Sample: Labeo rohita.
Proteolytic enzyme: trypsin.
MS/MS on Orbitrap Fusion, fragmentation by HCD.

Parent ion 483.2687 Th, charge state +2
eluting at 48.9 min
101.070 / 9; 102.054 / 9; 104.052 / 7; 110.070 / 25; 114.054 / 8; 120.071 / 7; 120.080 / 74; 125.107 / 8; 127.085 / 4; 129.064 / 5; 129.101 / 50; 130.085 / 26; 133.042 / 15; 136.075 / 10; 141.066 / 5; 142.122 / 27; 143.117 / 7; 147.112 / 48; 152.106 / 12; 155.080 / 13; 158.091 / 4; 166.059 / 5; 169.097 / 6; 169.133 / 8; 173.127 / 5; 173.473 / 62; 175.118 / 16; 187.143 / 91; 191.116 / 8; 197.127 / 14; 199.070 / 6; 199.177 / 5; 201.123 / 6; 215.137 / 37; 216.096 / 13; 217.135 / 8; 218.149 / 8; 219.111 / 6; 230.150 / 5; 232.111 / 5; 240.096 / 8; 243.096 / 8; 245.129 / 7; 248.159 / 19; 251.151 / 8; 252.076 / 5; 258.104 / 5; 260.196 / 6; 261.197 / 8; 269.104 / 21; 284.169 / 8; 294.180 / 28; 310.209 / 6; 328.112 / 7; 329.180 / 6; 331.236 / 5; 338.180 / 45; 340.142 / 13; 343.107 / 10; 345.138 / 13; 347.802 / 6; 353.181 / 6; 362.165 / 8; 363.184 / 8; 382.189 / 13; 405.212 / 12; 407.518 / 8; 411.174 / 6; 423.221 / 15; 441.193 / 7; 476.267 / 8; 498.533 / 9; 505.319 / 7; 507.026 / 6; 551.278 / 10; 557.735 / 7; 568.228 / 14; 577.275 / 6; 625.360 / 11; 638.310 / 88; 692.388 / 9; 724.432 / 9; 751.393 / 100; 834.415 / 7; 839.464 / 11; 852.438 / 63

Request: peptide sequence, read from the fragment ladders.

Precursor m/z = 483.2687, charge = 2+, neutral mass = 964.523 Da.

y ladder, read from the C-terminal end, beginning with water plus a proton (19.018):
y1 147.112: +128.094 = K
y2 294.180: +147.068 = F
y3 423.221: +129.041 = E
y4 551.278: +128.057 = Q
y5 638.310: +87.032 = S
y6 751.393: +113.083 = L/I
y7 852.438: +101.045 = T
The last y ion falls 113.09 short of MH+, which corresponds to L/I

The match is the peptide LTISQEFK. Its calculated mass is 964.523 Da. Caveat: nothing in these steps tells L from I.

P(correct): 99%
Labelled peaks: 101.070 = imm(Q), 102.054 = imm(E), 120.080 = imm(F), 129.101 = y1-H2O, 130.085 = y1-NH3, 147.112 = y1, 173.127 = internal IS-CO, 187.143 = a2, 197.127 = b2-H2O, 201.123 = internal IS, 215.137 = b2, 216.096 = internal SQ, 240.096 = internal QE-H2O, 258.104 = internal QE, 294.180 = y2, 310.209 = b3-H2O, 329.180 = internal ISQ, 345.138 = internal SQE, 405.212 = y3-H2O, 423.221 = y3, 551.278 = y4, 638.310 = y5, 751.393 = y6, 852.438 = y7